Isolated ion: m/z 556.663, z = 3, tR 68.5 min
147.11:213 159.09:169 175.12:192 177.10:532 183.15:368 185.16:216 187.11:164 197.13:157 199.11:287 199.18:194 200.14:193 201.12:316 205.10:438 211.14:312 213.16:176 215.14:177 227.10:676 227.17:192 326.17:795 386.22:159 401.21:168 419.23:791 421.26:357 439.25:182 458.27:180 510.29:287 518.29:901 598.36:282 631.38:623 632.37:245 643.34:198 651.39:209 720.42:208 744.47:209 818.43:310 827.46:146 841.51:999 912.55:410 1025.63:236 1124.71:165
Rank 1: GFLPEVLAPLVVGTQK (0.99)
Modified residues: none | Theoretical neutral mass: 1666.9658 Da | Explained intensity: 44% | Bond coverage: 8 of 15 | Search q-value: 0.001 | Measured neutral mass: 1666.967 Da | Residues the ladder does not order: G1-F2, L3-E5, V11-Q15
Marked peaks: y1 = 147.11; y6 = 631.38; y7 = 744.47; y8 = 841.51; y8^2+ = 421.26; y9 = 912.55; y10 = 1025.63; y11 = 1124.71; b2 = 205.10; b6 = 643.34; b8 = 827.46; a2 = 177.10; PEV internal = 326.17; LPEV internal = 439.25; PEVLA internal = 510.29

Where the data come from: The protein sample was treated with trypsin for digestion. Data were collected on Orbitrap Fusion Lumos.